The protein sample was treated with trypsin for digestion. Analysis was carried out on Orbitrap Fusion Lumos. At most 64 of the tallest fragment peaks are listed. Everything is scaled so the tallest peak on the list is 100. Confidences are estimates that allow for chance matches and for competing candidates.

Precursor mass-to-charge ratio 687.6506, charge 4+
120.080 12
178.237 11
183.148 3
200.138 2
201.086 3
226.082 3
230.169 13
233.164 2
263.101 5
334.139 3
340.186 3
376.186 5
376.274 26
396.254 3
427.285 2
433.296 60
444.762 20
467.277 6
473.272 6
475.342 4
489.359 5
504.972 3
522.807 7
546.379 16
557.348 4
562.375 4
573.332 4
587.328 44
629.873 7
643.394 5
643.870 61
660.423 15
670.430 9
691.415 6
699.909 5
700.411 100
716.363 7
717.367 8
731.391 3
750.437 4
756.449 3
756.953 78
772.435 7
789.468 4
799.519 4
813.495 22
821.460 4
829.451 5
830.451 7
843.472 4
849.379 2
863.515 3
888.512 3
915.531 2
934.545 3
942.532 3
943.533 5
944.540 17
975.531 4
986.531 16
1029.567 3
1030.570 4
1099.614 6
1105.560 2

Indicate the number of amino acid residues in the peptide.
Peptide length = 19 residues.

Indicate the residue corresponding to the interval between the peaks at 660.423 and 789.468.
Observed 129.045, residue mass 129.043, matched to glutamate (E).

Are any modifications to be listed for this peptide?
Modified: yes (a TMT 6/10/11-plex tag on the N-terminus, a TMT 6/10/11-plex tag on K3, deamidation on N4 and a TMT 6/10/11-plex tag on K19).

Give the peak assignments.
y1 +K[TMT6plex] (376.274); y2 +G (433.296); y3 +L (546.379); y4 +N (660.423); y5 +E (789.468); y7 +DA (975.531); b4 (888.512); b4++ (444.762); b5++ +G (473.272); b6++ +V (522.807); b7++ +E (587.328); b8++ +I (643.870); b9++ +L (700.411); b10++ +L (756.953); b11++ +L (813.495); b13++ +FD (944.540); y4-NH3 (643.394); y5-NH3 (772.435); y6-NH3 (843.472); y8-NH3 (1105.560); internal AE (201.086); internal FD (263.101); internal FDA (334.139); internal LFD (376.186); F immonium (120.080); cleaved tag (230.169)

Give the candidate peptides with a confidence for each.
[TMT6plex]-GEK[TMT6plex]N[Deamidated]GVEILLLFDAENLGK[TMT6plex] (0.95)

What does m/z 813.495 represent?
The peak at m/z 813.495 is assigned to b11++, which represents the first 11 residues (GEKNGVEILLL), charge 2+.